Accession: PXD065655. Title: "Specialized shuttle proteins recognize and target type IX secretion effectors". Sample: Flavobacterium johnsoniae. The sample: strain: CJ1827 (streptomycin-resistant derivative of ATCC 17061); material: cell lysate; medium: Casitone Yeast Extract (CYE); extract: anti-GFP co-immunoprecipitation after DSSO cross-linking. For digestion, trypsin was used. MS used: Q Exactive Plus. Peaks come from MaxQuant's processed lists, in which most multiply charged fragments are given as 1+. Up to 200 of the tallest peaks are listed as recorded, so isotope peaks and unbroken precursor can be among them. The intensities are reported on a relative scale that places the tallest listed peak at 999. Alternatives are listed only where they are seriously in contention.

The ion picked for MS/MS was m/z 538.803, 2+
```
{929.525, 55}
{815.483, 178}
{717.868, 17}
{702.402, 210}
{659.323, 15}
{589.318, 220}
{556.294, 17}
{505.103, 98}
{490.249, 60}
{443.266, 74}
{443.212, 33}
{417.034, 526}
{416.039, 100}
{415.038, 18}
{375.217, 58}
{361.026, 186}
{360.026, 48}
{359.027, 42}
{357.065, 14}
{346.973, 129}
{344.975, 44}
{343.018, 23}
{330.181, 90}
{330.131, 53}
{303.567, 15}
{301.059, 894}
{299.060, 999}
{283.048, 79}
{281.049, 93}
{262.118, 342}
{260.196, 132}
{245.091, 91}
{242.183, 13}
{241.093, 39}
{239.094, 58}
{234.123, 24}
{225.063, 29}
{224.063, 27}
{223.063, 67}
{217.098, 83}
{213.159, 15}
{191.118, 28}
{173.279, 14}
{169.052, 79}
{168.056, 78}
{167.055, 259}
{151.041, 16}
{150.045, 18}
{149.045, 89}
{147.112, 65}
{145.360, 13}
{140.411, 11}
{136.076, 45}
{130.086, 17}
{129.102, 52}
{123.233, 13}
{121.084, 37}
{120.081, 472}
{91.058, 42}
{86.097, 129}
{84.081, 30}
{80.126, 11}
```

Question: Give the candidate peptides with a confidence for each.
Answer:
- FNLLVDDLK (prob. 99%)

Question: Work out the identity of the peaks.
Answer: 84.081 (imm K-17), 86.097 (imm L/I), 120.081 (imm F), 121.084 (imm F 13C), 129.102 (y1-18), 130.086 (y1-17), 147.112 (y1), 234.123 (a2), 245.091 (b2-17), 260.196 (y2), 262.118 (b2), 330.131 (int VDD), 443.212 (int LVDD), 490.249 (y4), 589.318 (y5), 702.402 (y6), 815.483 (y7), 929.525 (y8)

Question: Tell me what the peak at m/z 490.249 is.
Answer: m/z 490.249 is assigned as y4, that is, the last 4 residues (DDLK), charge 1+.

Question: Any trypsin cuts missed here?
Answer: None present.

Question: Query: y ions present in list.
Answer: y1, y2, y4, y5, y6, y7 and y8.